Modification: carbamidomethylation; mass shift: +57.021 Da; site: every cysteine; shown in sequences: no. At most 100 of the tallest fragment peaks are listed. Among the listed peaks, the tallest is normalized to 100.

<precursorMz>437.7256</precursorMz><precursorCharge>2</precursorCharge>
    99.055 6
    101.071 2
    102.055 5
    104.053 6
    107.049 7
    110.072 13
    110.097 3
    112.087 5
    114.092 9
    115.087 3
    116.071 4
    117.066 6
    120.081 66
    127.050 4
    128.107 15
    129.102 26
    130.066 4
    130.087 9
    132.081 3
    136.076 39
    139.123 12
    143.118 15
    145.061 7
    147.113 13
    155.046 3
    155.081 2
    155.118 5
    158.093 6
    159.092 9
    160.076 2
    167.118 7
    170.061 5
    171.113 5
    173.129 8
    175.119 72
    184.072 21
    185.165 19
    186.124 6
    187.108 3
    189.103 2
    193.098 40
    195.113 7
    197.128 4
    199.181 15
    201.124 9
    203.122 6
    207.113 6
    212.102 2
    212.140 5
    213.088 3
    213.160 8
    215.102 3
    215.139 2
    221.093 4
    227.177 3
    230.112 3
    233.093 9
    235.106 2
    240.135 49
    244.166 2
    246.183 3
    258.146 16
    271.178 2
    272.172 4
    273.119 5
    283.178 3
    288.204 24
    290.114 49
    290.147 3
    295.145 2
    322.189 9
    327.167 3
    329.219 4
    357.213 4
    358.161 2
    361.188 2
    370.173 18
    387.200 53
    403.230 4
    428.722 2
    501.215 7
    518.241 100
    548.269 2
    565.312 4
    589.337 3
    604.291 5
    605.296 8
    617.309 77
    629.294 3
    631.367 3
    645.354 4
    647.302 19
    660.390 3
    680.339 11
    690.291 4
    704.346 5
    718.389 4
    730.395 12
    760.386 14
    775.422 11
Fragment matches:
mz,ion
175.119,y1 +R
290.147,y2 +D
387.200,y3 +P
518.241,y4 +M
617.309,y5 +V
730.395,y6 +L
145.061,b2 +GS
258.146,b3 +L
357.213,b4 +V
158.093,y1-NH3
273.119,y2-NH3
370.173,y3-NH3
501.215,y4-NH3
127.050,b2-H2O
240.135,b3-H2O
117.066,a2
329.219,a4
428.722,parent-H2O++
104.053,imm. M
112.087,imm. R-NH3
Assignment: GSLVMPDR (99%)
Molecular formula: C36H63N11O12S
Calculated mass: 873.4378 Da
Precursor mass error: -1.4 ppm
Organism: Bombyx mori

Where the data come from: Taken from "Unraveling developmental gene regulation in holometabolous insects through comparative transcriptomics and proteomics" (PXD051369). The sample under study is from Bombyx mori. Recorded for this sample: material: whole animal; time: pupa, day 3 post-pupation; stage: pupa. Proteolysis was carried out with trypsin. Which instrument and fragmentation? Orbitrap Exploris 480 and HCD.